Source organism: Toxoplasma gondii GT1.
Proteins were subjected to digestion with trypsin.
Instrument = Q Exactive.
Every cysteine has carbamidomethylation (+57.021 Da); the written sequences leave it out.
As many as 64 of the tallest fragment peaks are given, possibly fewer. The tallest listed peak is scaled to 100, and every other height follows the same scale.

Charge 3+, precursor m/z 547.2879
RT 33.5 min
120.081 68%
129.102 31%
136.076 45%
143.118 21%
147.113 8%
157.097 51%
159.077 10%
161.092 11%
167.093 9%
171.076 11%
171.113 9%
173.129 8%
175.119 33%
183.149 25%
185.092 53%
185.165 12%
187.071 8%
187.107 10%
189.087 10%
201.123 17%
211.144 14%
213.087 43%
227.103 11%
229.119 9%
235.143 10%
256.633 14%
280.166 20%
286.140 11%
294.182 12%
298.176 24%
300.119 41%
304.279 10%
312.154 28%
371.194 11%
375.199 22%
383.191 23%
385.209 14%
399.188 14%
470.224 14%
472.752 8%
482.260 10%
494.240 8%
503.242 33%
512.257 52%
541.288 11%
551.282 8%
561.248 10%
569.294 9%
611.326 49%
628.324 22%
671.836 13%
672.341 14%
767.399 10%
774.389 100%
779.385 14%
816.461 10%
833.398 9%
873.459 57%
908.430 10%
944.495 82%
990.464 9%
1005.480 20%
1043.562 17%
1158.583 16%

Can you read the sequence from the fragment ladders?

The uncharged mass of the precursor at m/z 547.2879 (3+) is 1638.842 Da.

y ions in order from the C-terminus, measured from water plus a proton (19.018):
y1 175.119: +156.101 = R
y3 375.199: +200.080 = a gap that may be A + E (this step gives no order)
y4 512.257: +137.058 = H
y5 611.326: +99.069 = V
y6 774.389: +163.063 = Y
y7 873.459: +99.070 = V
y8 944.495: +71.036 = A
y9 1043.562: +99.067 = V
y10 1158.583: +115.021 = D
Difference between MH+ and the last y ion: 481.27 = a gap, left open

b ladder as read from the N-terminus, with a proton (1.007) as the base:
b2 185.092: +184.085 = a gap that may be P + S (this step gives no order)
b3 298.176: +113.084 = L/I
b4 385.209: +87.033 = S
b5 482.260: +97.051 = P
b 767.399: +285.139 = a gap that may be E + R, or V + W (this step gives no order)

Result: [gap 184.085]LSPDVAVYVH[gap 200.080]R, incomplete where a mass is shown. Read L as L or I.

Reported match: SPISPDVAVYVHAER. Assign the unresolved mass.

SP accounts for the 184.085 gap (calc. 184.085).
AE accounts for the 200.080 gap (calc. 200.080).
Total: 1638.837 Da calculated, 1638.842 Da from the precursor.

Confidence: 0.99
Explained peaks:
- 774.389: y6
- 944.495: y8
- 873.459: y7
- 185.092: b2
- 512.257: y4
- 157.097: a2
- 611.326: y5
- 136.076: immonium Y
- 213.087: internal PD
- 300.119: internal SPD
- 175.119: y1
- 312.154: internal PDV
- 183.149: internal PI-CO
- 298.176: b3
- 383.191: internal PDVA
- 628.324: y11^2
- 375.199: y3
- 143.118: internal VA-CO
- 280.166: b3-H2O
- 1043.562: y9
- 201.123: internal IS
- 1158.583: y10
- 256.633: y4^2
- 399.188: internal SPDV
- 672.341: y12^2 isotope
- 385.209: b4
- 211.144: internal PI
- 671.836: y12^2
- 286.140: internal DVA
- 541.288: prec-H2O^3
- 767.399: b8
- 482.260: b5
- 171.113: internal VA
- 173.129: internal IS-CO
- 472.752: y8^2